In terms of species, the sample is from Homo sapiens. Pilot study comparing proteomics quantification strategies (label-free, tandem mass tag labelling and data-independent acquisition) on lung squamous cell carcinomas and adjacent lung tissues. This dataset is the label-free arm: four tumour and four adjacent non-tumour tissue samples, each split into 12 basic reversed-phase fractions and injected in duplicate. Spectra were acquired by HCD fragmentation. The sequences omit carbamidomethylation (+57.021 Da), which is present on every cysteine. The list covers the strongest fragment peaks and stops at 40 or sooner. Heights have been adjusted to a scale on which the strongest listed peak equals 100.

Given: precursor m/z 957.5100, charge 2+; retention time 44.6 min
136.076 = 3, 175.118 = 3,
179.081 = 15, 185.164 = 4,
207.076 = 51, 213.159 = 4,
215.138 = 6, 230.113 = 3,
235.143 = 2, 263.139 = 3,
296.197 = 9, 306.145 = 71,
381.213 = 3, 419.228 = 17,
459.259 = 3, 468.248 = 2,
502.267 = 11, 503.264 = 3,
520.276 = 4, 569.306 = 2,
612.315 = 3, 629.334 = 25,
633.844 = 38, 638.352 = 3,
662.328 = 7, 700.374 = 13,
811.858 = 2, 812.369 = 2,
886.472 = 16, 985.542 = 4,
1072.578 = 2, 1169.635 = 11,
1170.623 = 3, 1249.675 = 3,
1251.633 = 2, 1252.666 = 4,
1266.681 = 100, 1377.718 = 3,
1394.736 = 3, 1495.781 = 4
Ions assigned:
m/z 175.118: y1+
m/z 629.334: y6+
m/z 700.374: y7+
m/z 886.472: y9+
m/z 985.542: y10+
m/z 1072.578: y11+
m/z 1169.635: y12+
m/z 1266.681: y13+
m/z 633.844: y13++
m/z 1394.736: y14+
m/z 1495.781: y15+
m/z 207.076: b1+
m/z 306.145: b2+
m/z 419.228: b3+
m/z 520.276: b4+
m/z 612.315: y6-NH3+
m/z 1377.718: y14-NH3+
m/z 502.267: b4-H2O+
m/z 179.081: a1+
m/z 185.164: int. VL-CO
m/z 213.159: int. VL
m/z 215.138: int. LT
m/z 230.113: int. TQ
m/z 381.213: int. PPSV
m/z 468.248: int. PPSVS
m/z 136.076: immonium Y
Leading candidate: (+43.01)-YVLTQPPSVSVAPGQTAR, 99%
Mods: carbamylation on the N-terminus | Chemical formula: C84H136N24O27 | Mass error: +2.5 ppm | From protein: Immunoglobulin lambda variable 3-21 (IGLV3-21, P80748) | Organism: Homo sapiens | Precursor neutral mass: 1913.005 Da